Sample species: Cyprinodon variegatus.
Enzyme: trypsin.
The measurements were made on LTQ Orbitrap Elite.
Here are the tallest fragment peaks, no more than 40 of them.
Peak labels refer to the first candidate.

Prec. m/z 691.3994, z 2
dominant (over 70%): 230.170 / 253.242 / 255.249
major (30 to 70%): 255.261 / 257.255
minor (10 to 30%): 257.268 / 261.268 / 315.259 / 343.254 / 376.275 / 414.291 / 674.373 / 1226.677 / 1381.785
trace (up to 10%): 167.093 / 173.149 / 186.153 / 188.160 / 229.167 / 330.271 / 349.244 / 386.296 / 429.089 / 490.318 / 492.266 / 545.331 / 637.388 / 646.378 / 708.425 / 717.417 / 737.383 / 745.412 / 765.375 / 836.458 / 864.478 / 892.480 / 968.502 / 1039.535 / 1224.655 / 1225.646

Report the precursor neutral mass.
M = (m/z − 1.00728) × 2 = 1380.784 Da.

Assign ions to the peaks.
y1 (376.275), y2 (490.318), y3 (637.388), y4 (708.425), y6 (968.502), y7 (1039.535), b1 (343.254), b2 (414.291), b3 (545.331), b4 (674.373), b5 (745.412), b6 (892.480), a1 (315.259), a2 (386.296), a4 (646.378), a5 (717.417), prec (1381.785), cleaved tag (230.170)

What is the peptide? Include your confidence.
{"[+229.1629]-LAMEAFNK[+229.1629]": "firm, 99%"}

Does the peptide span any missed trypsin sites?
No missed sites.